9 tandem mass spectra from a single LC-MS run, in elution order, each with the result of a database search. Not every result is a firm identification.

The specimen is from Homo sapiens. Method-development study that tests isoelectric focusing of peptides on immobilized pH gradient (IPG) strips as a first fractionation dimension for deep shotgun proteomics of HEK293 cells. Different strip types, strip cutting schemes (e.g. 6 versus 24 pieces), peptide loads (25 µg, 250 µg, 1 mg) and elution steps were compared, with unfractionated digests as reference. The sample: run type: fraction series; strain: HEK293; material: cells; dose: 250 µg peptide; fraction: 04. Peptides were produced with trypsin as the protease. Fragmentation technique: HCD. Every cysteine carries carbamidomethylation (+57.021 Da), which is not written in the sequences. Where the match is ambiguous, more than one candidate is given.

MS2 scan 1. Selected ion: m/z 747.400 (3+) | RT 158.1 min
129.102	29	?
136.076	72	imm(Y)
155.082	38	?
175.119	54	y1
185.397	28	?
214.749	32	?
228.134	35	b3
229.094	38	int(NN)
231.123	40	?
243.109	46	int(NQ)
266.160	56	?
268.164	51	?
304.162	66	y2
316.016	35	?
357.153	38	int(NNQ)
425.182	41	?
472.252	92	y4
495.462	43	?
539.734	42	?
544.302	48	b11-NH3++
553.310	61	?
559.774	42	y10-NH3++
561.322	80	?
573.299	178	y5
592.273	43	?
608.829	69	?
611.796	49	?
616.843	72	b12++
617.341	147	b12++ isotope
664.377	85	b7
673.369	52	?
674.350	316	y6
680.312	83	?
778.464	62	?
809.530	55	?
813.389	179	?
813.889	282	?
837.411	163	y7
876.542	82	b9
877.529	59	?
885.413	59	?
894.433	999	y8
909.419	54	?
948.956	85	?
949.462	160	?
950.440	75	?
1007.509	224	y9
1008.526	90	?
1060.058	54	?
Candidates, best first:
* IGGSVHLIVNNQLGYTTPAER as its M+1 isotope	0.85
Formula: C98H159N29O31
Calculated mass: 2238.1757 Da
Protein match: 2-oxoadipate dehydrogenase complex component E1 (DHTKD1, Q96HY7)
Protein's organism: Homo sapiens
Precursor neutral mass: 2239.178 Da (M+1 peak)

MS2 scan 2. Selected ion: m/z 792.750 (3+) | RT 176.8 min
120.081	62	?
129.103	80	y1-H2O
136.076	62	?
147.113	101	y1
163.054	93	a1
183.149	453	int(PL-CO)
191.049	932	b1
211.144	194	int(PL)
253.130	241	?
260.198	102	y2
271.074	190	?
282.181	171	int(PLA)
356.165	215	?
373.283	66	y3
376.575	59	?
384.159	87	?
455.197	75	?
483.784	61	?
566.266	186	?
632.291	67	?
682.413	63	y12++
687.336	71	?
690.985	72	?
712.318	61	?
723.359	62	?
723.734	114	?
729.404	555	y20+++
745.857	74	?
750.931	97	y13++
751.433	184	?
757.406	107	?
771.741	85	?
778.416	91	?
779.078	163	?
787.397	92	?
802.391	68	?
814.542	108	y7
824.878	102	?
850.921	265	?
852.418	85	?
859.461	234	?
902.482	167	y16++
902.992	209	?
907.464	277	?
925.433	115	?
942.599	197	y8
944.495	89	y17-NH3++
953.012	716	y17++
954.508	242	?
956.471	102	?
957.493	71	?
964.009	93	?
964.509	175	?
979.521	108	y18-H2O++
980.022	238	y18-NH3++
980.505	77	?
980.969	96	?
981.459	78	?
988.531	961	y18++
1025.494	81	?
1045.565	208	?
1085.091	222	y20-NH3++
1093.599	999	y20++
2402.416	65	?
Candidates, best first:
* [Carbamyl]-M[Oxidation]PLATSTDHGHNLQTVQLLIK	0.99
Formula: C102H170N30O33S
Calculated mass: 2375.2267 Da
Protein match: Spectrin beta chain, non-erythrocytic 1 (SPTBN1, Q01082)
Protein's organism: Homo sapiens
Precursor neutral mass: 2375.228 Da

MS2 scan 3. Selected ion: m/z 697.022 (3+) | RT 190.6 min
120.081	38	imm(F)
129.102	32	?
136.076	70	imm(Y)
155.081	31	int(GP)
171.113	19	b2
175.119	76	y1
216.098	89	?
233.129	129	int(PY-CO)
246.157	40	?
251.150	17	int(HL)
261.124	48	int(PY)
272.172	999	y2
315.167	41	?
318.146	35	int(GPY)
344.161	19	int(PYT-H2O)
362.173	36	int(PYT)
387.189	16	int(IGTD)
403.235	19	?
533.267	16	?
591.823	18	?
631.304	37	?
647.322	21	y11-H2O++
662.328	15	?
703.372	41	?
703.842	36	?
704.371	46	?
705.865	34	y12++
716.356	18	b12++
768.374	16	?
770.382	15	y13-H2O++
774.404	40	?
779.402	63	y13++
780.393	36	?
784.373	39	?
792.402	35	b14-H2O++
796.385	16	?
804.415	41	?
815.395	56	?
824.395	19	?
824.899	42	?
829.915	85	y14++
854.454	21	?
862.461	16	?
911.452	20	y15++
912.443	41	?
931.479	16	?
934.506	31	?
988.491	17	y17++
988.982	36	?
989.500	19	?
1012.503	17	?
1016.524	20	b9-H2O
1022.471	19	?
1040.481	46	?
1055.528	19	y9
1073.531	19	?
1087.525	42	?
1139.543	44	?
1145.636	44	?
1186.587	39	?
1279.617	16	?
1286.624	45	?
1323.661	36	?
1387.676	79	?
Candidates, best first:
* IGPYTFVQQHLM[Oxidation]IGTDPR	0.99
Formula: C94H145N25O27S
Calculated mass: 2088.0462 Da
Protein match: NAD-dependent protein deacetylase sirtuin-1 (SIRT1, Q96EB6)
Protein's organism: Homo sapiens
Precursor neutral mass: 2088.044 Da

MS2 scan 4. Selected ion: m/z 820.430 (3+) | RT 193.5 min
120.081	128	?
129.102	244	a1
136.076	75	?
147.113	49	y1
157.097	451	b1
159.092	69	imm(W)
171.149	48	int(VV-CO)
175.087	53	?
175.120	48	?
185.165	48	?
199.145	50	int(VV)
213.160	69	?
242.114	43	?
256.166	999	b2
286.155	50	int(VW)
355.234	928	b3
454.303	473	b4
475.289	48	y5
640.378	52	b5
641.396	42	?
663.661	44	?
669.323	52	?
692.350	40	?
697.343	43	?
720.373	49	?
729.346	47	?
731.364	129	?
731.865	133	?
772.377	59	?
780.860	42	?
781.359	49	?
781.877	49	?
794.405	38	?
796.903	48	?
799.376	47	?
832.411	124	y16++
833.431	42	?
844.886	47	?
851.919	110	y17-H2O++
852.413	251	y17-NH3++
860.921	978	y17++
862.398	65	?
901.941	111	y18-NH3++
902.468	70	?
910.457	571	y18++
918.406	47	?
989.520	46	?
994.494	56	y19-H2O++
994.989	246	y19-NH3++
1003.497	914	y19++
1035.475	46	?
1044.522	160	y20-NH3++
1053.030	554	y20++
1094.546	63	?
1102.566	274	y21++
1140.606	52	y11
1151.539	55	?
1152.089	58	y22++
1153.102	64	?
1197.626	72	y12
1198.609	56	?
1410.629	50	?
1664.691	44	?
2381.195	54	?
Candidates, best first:
* [Carbamyl]-IVVVWVGTNNHGHTAEQVTGGIK	0.99
Formula: C108H171N33O33
Calculated mass: 2458.2717 Da
Protein match: Platelet-activating factor acetylhydrolase IB subunit alpha1 (PAFAH1B3, Q15102)
Protein's organism: Homo sapiens
Precursor neutral mass: 2458.268 Da

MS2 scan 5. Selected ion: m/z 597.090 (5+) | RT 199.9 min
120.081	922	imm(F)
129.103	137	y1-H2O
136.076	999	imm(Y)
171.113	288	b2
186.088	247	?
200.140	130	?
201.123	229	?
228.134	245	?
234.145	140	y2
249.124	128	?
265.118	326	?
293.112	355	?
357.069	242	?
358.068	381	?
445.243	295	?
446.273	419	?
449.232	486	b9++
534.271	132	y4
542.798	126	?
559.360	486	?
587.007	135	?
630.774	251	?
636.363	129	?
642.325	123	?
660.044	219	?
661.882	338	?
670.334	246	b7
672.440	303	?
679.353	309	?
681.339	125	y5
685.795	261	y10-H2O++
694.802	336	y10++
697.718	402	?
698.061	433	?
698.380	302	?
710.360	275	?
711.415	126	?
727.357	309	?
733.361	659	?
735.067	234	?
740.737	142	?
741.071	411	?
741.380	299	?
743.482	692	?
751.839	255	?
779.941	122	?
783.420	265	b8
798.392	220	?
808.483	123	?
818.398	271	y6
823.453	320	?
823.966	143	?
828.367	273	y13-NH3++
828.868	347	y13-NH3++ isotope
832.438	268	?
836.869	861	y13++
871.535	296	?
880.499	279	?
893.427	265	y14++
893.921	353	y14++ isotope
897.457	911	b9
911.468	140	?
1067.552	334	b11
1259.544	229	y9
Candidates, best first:
* VAAAHGYLNLGQ[Deamidated]IGNLEDYYHFYHSK	0.50
* VAAAHGYLNLGQIGNLEDYYHFYHSK as its M+1 isotope	0.45
* VAAAHGYLNLGQIGN[Deamidated]LEDYYHFYHSK	0.05
Protein match: Proprotein convertase subtilisin/kexin type 6 (PCSK6, P29122)
Protein's organism: Homo sapiens
Precursor neutral mass: 2980.414 Da

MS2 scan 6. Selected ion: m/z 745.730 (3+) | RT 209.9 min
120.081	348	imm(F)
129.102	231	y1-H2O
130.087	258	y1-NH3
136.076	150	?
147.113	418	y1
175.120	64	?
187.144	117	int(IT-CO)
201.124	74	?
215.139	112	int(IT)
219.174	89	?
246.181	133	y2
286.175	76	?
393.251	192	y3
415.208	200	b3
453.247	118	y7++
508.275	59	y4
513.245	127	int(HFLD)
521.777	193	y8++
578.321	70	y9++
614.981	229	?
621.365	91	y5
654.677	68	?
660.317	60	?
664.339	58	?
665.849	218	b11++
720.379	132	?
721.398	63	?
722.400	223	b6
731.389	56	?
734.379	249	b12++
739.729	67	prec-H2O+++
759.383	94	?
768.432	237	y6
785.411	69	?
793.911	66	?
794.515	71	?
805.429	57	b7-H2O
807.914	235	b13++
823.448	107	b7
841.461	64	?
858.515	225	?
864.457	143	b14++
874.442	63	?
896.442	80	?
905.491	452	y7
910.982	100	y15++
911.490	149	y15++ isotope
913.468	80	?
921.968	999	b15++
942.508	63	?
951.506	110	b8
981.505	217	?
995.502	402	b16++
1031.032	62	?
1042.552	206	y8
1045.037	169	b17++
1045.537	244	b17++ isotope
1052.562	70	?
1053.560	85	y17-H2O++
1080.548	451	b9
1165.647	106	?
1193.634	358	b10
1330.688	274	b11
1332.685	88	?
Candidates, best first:
* [Gln->pyro-Glu]-QFRPPITQEIHHFLDFVK	0.99
Formula: C107H155N27O26
Calculated mass: 2234.1637 Da
Protein match: Transformation/transcription domain-associated protein (TRRAP, Q9Y4A5)
Protein's organism: Homo sapiens
Precursor neutral mass: 2234.168 Da

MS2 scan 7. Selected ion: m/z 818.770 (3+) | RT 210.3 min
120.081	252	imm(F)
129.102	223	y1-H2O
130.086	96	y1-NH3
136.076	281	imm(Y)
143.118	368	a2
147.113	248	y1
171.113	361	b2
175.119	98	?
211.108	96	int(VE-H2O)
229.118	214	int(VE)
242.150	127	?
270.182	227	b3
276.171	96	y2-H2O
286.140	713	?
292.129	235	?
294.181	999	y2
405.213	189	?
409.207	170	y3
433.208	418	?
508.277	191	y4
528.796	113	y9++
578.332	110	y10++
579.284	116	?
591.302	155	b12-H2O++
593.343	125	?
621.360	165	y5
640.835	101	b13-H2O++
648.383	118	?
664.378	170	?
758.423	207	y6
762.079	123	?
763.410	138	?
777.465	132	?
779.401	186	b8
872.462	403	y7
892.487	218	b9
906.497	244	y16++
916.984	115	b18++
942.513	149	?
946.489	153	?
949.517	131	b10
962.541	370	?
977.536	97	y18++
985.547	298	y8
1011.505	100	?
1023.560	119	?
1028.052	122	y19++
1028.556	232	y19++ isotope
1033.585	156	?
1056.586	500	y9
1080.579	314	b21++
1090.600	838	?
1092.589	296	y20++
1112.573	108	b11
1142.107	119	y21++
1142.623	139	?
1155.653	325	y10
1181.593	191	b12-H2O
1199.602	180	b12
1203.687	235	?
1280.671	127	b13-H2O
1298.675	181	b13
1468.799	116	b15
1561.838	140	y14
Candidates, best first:
* GLVETAAHLGYSVVAINHIVDFK as its M+1 isotope	0.90
Formula: C113H177N29O32
Calculated mass: 2452.3114 Da
Protein match: Ribonuclease P protein subunit p30 (RPP30, P78346)
Protein's organism: Homo sapiens
Precursor neutral mass: 2453.288 Da (M+1 peak)

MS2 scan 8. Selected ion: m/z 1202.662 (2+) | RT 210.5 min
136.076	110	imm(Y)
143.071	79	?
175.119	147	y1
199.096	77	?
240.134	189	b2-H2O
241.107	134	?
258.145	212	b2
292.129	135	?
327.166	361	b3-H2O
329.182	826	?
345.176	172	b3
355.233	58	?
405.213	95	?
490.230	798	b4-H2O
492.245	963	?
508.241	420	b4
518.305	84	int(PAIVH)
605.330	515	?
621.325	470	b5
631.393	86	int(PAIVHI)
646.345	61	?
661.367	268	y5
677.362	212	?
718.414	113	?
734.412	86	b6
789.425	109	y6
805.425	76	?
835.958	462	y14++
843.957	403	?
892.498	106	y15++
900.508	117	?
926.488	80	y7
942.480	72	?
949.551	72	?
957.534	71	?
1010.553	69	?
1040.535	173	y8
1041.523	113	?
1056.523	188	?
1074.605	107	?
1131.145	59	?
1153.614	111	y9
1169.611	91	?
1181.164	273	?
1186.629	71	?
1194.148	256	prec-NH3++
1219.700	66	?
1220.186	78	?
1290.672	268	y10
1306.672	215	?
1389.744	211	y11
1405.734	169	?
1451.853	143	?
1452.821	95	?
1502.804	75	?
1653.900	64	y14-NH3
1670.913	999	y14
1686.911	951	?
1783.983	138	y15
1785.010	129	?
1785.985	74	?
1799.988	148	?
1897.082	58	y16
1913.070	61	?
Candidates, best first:
* [Carbamyl]-TLSYLLPAIVHINHQPFLER	0.99
Formula: C112H174N30O29
Calculated mass: 2403.3063 Da
Protein match: Probable ATP-dependent RNA helicase DDX5 (DDX5, P17844)
Protein's organism: Homo sapiens
Precursor neutral mass: 2403.309 Da

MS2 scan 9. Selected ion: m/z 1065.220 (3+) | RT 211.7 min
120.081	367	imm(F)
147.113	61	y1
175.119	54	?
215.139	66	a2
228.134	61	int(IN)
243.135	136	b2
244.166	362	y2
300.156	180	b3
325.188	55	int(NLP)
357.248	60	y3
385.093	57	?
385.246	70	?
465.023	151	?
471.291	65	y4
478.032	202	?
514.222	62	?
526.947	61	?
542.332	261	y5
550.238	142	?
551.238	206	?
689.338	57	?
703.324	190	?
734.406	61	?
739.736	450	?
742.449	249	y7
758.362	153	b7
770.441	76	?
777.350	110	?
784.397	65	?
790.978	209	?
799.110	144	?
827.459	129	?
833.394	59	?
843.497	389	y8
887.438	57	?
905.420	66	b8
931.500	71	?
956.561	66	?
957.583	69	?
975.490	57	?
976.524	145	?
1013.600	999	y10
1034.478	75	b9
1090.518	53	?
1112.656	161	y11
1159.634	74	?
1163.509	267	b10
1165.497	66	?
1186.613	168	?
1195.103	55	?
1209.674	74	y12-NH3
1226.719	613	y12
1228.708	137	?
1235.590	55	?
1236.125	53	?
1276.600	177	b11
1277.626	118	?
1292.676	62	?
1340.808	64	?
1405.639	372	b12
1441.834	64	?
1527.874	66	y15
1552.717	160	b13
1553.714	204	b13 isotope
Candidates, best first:
* LEGLTDEFEELEFLSTINVGLTSIANLPK as its M+1 isotope	0.90
Formula: C144H230N32O49
Calculated mass: 3191.6489 Da
Protein match: Acidic leucine-rich nuclear phosphoprotein 32 family member A (ANP32A, P39687)
Protein's organism: Homo sapiens
Precursor neutral mass: 3192.638 Da (M+1 peak)